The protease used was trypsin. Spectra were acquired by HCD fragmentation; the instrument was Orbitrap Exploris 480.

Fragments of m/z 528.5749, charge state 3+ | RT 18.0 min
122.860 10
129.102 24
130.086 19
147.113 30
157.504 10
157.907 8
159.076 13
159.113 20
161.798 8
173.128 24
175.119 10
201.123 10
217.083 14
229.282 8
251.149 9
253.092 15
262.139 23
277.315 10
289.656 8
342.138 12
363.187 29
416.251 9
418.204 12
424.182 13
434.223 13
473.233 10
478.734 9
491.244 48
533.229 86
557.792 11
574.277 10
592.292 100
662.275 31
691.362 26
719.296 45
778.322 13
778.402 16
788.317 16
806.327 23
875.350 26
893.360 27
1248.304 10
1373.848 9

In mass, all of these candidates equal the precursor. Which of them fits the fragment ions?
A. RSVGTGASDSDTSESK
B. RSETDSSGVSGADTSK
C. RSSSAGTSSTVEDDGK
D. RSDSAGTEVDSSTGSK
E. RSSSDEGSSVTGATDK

E, sequence RSSSDEGSSVTGATDK. Per candidate, the matched b and y ions number 3 for A, 2 for B, 3 for C, 2 for D and 13 for E.

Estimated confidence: firm
Identified fragments: y1-H2O at 129.102; y1-NH3 at 130.086; y1 at 147.113; int TG at 159.076; int VT-CO at 173.128; int VT at 201.123; int TD at 217.083; y2 at 262.139; y3 at 363.187; b4 at 418.204; y4 at 434.223; y5-H2O at 473.233; y5 at 491.244; b5 at 533.229; y6 at 592.292; b6 at 662.275; y7 at 691.362; b7 at 719.296; b8-H2O at 788.317; b8 at 806.327; b9-H2O at 875.350; b9 at 893.360